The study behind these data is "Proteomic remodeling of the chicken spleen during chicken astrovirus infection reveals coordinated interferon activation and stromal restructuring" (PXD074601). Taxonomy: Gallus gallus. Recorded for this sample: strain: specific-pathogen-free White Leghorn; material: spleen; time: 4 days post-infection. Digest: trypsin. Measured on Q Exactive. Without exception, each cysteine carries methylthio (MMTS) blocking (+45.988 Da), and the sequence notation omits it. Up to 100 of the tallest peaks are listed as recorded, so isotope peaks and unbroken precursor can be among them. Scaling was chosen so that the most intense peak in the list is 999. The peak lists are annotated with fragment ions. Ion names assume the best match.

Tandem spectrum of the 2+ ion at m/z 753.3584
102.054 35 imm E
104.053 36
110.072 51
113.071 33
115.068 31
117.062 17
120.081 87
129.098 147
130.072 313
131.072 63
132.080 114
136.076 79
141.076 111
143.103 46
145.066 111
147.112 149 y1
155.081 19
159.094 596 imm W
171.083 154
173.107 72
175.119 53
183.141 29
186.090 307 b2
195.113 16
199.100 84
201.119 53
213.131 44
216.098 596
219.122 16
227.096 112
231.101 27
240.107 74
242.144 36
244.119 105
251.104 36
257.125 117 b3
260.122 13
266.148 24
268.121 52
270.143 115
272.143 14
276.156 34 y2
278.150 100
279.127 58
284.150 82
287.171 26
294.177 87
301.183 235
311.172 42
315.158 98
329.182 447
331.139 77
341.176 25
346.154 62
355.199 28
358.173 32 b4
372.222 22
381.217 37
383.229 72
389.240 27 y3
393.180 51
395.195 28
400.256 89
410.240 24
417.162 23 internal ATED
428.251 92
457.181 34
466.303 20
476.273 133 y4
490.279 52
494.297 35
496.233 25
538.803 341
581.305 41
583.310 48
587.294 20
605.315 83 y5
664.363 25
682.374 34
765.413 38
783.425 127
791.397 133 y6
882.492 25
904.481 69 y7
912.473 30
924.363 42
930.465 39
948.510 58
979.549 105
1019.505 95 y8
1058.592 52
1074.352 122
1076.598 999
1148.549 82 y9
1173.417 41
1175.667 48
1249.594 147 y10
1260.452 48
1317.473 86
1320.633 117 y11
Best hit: NAATEDLWESLEK (prob. 0.99)
Mods: none; Elemental formula: C65H100N16O25; Calculated mass: 1504.7046 Da; Share of listed intensity explained: 23%; Cleavages seen: 11 of 12; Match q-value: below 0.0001; Organism: Gallus gallus; Residues whose order the peaks leave open: N1-A2
Further peaks fit a co-eluting peptide: SGALVPPVSLSTTFK, charge 2, m/z 752.42; its peaks: b3 216.098, b4 329.182, b5 428.251, y5 583.310, y7 783.425, y8 882.492, y9 979.549, y10 1076.598, y11 1175.667